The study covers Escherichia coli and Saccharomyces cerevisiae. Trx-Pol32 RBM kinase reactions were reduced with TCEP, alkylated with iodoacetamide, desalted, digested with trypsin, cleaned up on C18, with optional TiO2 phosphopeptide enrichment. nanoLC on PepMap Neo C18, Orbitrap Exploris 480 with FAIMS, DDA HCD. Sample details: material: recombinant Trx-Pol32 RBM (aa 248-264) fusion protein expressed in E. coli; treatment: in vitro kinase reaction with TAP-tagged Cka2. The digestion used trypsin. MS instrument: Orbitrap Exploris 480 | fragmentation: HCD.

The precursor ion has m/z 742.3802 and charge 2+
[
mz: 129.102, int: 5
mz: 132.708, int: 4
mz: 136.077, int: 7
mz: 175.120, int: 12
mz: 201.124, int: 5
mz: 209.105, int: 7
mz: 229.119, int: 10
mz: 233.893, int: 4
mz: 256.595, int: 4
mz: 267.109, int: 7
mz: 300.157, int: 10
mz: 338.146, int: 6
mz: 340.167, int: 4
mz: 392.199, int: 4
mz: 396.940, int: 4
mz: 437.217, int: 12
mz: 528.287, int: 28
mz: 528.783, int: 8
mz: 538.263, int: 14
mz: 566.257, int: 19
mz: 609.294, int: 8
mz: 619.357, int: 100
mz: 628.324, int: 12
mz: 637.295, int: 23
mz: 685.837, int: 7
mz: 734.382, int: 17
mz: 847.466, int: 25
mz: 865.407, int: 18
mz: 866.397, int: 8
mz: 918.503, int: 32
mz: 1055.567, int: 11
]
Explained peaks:
175.120 y1
619.357 y5
734.382 y6
847.466 y7
918.503 y8
1055.567 y9
528.287 y9^2+
628.324 y11^2+
685.837 y12^2+
229.119 b2
300.157 b3
566.257 b5
637.295 b6
865.407 b8
392.199 y3-NH3
201.124 a2
538.263 a5
209.105 int. HA
267.109 int. EH
338.146 int. AEH
437.217 int. HALD
136.077 imm. Y
Interpretation: IDAEHALDPIYAR - 99%
Elemental formula: C66H102N18O21
Precursor mass error: -0.6 ppm
Explained intensity: 88%
Backbone bonds with an ion: 9 of 12
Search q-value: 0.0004
From protein: Protein RecA (recA, P0A7G8)
Protein's organism: Escherichia coli
Cleavage: one end was not made by the enzyme